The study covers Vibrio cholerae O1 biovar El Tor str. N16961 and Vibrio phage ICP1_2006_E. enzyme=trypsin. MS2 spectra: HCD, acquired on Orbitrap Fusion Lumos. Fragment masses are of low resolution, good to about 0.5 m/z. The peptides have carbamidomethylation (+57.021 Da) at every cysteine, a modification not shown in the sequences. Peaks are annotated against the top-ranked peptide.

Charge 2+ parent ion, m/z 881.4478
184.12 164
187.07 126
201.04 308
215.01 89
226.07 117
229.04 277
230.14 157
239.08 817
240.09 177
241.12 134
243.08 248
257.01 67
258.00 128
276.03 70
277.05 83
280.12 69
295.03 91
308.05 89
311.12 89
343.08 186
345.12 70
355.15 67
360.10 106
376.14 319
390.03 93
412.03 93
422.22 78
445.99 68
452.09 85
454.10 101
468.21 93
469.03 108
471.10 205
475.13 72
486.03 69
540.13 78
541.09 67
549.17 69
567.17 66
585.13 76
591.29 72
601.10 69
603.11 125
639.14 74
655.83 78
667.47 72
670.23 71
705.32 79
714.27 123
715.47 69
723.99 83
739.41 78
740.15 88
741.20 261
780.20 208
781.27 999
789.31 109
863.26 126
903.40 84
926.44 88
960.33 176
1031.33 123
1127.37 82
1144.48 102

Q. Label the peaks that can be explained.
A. [(376.14, "y3 +TQK"), (475.13, "y4 +V"), (603.11, "y5 +Q"), (789.31, "y7 +GE"), (903.40, "y8 +N"), (452.09, "y8^2+"), (960.33, "y9 +G"), (1031.33, "y10 +A"), (1144.48, "y11 +L"), (229.04, "b2 +DL"), (343.08, "b3 +N"), (471.10, "b4 +Q"), (257.01, "y2-H2O"), (258.00, "y2-NH3"), (454.10, "b4-NH3"), (601.10, "b5-NH3"), (201.04, "a2"), (714.27, "b6-NH3 or y6-H2O")]

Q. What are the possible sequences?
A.
1) DLNQFLAGNGEQVTQK (confidence 0.99)

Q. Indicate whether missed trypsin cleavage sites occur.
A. No, none.

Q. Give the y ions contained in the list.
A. y3, y4, y5, y7, y8, y9, y10 and y11.